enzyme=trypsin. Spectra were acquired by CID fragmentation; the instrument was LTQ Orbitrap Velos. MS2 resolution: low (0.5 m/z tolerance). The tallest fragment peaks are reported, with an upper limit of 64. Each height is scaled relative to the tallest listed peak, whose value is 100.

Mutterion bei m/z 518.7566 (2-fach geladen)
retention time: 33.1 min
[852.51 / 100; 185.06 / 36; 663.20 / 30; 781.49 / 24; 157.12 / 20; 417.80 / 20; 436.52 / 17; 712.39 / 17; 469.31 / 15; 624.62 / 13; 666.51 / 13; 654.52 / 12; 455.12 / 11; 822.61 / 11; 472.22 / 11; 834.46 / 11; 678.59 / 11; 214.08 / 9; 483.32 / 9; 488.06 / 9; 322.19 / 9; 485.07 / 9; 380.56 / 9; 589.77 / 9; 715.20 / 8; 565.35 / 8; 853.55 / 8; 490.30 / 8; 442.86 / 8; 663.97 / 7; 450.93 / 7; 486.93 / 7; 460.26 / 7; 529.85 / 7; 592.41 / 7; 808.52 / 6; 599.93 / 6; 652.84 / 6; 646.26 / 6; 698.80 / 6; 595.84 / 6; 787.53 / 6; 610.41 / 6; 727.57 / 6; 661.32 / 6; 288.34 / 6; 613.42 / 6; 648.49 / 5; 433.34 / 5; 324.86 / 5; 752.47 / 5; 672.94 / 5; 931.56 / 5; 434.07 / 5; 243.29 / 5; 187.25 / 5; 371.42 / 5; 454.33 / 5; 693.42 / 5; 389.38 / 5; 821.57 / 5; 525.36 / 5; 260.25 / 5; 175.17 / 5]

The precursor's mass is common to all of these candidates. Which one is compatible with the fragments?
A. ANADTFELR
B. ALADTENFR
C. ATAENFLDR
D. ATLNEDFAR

Answer: B
A count of matched b and y ions gives 3 for A, 12 for B, 4 for C and 2 for D.

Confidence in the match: 99%
Annotated peaks:
- a2 or y1-H2O, 157.12
- y1, 175.17
- b2, 185.06
- y2, 322.19
- b4, 371.42
- y3, 436.52
- b5-H2O, 454.33
- b5, 472.22
- y8(2+), 483.32
- y4, 565.35
- y5-H2O, 648.49
- y5, 666.51
- b7, 715.20
- y6, 781.49
- y7-H2O or a8, 834.46
- y7, 852.51
- y7 isotope, 853.55